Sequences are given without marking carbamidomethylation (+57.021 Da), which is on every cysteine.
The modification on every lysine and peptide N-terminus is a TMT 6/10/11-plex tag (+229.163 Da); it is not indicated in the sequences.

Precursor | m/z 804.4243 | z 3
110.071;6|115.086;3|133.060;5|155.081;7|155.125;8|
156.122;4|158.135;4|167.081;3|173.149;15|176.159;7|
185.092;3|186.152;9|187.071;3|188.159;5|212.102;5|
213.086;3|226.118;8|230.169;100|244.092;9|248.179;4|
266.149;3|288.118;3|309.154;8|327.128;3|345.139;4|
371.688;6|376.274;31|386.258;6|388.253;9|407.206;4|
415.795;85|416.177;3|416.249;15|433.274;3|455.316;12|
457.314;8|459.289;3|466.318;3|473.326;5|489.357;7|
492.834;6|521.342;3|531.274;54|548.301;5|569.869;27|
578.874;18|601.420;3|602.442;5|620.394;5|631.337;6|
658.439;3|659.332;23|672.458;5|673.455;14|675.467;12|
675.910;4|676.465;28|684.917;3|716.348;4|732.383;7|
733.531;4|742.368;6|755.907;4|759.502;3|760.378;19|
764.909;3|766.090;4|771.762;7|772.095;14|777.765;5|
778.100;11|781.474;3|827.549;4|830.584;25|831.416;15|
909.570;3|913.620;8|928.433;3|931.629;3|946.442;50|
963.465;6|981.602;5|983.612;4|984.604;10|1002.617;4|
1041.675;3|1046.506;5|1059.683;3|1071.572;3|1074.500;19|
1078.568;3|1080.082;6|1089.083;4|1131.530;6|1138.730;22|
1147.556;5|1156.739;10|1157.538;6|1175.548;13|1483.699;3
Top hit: WDQTADQTPGAT[+79.9663]PKK, probability 0.65; alternatively WDQTADQT[+79.9663]PGATPKK, probability 0.30
Too few site-determining ions to place the modification firmly.
Species: Homo sapiens
Measured neutral mass: 2410.251 Da
Ions assigned for the leading candidate: 155.081 (internal-PG) | 187.071 (internal-AD) | 226.118 (internal-PGA) | 230.169 (intact tag) | 244.092 (internal-DQ) | 288.118 (internal-TAD) | 327.128 (internal-DQT-H2O) | 345.139 (internal-DQT) | 376.274 (y1+) | 388.253 (a1+) | 415.795 (y3++) | 416.177 (internal-DQTA) | 416.249 (b1+) | 455.316 (internal-PK) | 457.314 (y4-H3PO4++) | 492.834 (y5-H3PO4++) | 521.342 (y6-H3PO4++) | 531.274 (b2+) | 569.869 (y7-H3PO4++) | 620.394 (y8-H3PO4++) | 631.337 (a3+) | 659.332 (b3+) | 732.383 (a4+) | 733.531 (y2+) | 742.368 (b4-H2O+) | 760.378 (b4+) | 771.762 (parent-H3PO4+++) | 772.095 (parent-H3PO4+++ iso1) | 830.584 (y3+) | 831.416 (b5+) | 913.620 (y4-H3PO4+) | 928.433 (b6-H2O+) | 946.442 (b6+) | 1041.675 (y6-H3PO4+) | 1046.506 (a7+) | 1074.500 (b7+) | 1138.730 (y7-H3PO4+) | 1147.556 (a8+) | 1157.538 (b8-H2O+) | 1175.548 (b8+) | 1483.699 (b12-H3PO4+)

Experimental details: The sample was obtained from Homo sapiens. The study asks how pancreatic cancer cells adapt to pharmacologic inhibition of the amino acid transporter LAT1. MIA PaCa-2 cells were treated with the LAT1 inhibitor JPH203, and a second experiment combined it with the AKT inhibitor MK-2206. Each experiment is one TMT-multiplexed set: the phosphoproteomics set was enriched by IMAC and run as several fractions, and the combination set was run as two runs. Protein digestion was performed with trypsin. For these measurements the instrument was Q Exactive.